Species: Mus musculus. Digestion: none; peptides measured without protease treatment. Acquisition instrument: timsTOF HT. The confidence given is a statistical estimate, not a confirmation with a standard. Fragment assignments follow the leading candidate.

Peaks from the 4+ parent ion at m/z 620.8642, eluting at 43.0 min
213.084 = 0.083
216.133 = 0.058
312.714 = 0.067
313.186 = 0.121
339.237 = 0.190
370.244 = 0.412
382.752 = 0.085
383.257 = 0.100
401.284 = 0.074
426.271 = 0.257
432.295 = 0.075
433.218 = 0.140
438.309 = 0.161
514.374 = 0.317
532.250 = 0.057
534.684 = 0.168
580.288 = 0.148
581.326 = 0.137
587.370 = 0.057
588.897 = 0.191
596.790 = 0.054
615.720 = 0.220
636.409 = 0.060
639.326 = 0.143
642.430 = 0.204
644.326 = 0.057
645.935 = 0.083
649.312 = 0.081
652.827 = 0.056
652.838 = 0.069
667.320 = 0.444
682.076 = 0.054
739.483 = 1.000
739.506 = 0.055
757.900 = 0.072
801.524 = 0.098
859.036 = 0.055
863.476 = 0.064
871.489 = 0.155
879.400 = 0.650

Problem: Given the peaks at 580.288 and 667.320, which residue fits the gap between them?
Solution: Gap 87.032: serine (S), residue mass 87.032.

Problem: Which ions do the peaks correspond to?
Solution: y3 +ILR = 401.284; y4 +L = 514.374; y5 +Q = 642.430; y6 +P = 739.483; y6^2+ = 370.244; y10^2+ = 588.897; y14^2+ = 801.524; y14^3+ = 534.684; y15^2+ +D = 859.036; b3 +RFE = 433.218; b4 +F = 580.288; b5 +S = 667.320; b7 +PD = 879.400; b9^2+ +PS = 532.250; b11^2+ +KI = 652.838; b13^2+ +PI = 757.900; b15^2+ +KV = 871.489; b15^3+ = 581.326; b5-H2O = 649.312; b11-NH3^2+ = 644.326; a5 = 639.326; internal-SK = 216.133; internal-PSK = 313.186; internal-KIP = 339.237; internal-PSKI = 426.271; internal-PIKV = 438.309; internal-PSKIPI = 636.409

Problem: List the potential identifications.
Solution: RFEFSPDPSKIPIKVPQLILR
Chance of being right: 99%
Lower-ranked matches: none in contention

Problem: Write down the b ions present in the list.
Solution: b3, b4, b5, b7, b9, b11, b13 and b15.

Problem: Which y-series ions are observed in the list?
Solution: y3, y4, y5, y6, y10, y14 and y15.